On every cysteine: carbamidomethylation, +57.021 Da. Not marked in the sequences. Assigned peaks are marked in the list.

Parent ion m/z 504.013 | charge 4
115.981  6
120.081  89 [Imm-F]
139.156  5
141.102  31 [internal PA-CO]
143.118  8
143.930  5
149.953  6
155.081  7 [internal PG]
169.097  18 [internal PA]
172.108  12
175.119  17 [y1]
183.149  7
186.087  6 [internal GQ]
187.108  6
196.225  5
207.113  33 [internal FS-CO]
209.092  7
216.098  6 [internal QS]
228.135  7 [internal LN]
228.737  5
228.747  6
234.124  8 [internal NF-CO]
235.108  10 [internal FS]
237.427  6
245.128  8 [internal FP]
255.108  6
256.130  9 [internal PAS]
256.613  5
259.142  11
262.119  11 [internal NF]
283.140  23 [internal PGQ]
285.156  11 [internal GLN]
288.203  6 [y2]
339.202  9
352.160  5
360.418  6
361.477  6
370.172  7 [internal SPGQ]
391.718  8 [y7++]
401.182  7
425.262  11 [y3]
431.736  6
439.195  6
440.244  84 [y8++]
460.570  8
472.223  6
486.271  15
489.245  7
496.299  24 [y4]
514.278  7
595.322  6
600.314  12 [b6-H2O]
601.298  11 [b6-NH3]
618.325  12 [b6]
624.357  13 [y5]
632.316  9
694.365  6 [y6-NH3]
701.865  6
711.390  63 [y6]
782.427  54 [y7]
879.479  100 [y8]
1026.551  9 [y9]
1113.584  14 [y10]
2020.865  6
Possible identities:
1. VGLNFSPGQSFPASQAHLR, confident, 99%
Formula: C90H137N27O26 | Share of listed intensity explained: 77% | From protein: Alpha-2-macroglobulin (A2M, Q7SIH1) | Protein positions: 568-586 | Taxon: Bos taurus

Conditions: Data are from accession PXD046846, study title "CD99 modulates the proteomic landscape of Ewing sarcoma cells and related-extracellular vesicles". Material from Homo sapiens was analysed. Sample details: strain: TC-71; material: extracellular vesicles from cell culture medium; health: Ewing sarcoma; medium: IMDM with 10% vesicle-depleted fetal bovine serum; time: 24 h conditioning; extract: RIPA lysate, tryptic digest. The enzyme used for digestion was trypsin. The mass spectrometer was Q Exactive.